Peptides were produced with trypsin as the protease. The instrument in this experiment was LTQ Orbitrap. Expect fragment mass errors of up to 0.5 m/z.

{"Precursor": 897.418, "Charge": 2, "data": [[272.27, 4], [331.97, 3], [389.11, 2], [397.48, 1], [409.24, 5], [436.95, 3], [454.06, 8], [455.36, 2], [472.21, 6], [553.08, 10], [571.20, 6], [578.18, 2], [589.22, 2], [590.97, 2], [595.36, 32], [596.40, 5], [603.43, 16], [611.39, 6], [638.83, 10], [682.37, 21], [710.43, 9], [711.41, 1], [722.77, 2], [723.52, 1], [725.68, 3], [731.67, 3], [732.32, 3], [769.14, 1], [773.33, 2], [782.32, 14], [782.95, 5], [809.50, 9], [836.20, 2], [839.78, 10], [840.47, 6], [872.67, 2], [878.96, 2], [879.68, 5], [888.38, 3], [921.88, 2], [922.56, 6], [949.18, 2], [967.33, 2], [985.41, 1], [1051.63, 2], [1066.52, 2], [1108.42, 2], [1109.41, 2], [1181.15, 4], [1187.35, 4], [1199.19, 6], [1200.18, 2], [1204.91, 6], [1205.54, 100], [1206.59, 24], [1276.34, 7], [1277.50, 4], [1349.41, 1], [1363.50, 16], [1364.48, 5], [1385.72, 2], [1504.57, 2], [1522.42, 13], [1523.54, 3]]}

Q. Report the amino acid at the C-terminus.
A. Arginine (R).

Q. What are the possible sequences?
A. DDTVSAPGELVDGEHPR
Certainty: near certain

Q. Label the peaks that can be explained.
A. 272.27 -> y2 +PR | 409.24 -> y3 +H | 595.36 -> y5 +GE | 710.43 -> y6 +D | 809.50 -> y7 +V | 922.56 -> y8 +L | 1051.63 -> y9 +E | 1108.42 -> y10 +G | 1205.54 -> y11 +P | 603.43 -> y11++ | 638.83 -> y12++ +A | 1363.50 -> y13 +S | 682.37 -> y13++ | 782.32 -> y15++ +TV | 839.78 -> y16++ +D | 331.97 -> b3 +DDT | 589.22 -> b6 +VSA | 985.41 -> b10 | 1385.72 -> b14 | 1522.42 -> b15 +H | 571.20 -> b6-H2O | 1066.52 -> b11-H2O | 1504.57 -> b15-H2O | 888.38 -> precursor-H2O++ | 596.40 -> y5 isotope | 711.41 -> y6 isotope | 1109.41 -> y10 isotope | 1206.59 -> y11 isotope | 1364.48 -> y13 isotope | 1523.54 -> b15 isotope

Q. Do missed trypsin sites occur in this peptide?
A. Missed cleavages: none.

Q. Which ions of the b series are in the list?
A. b3, b6, b10, b14 and b15.

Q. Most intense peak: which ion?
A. For m/z 1205.54, the assignment is y11: the last 11 residues (PGELVDGEHPR), charge 1+.

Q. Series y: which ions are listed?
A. y2, y3, y5, y6, y7, y8, y9, y10, y11, y12, y13, y15 and y16.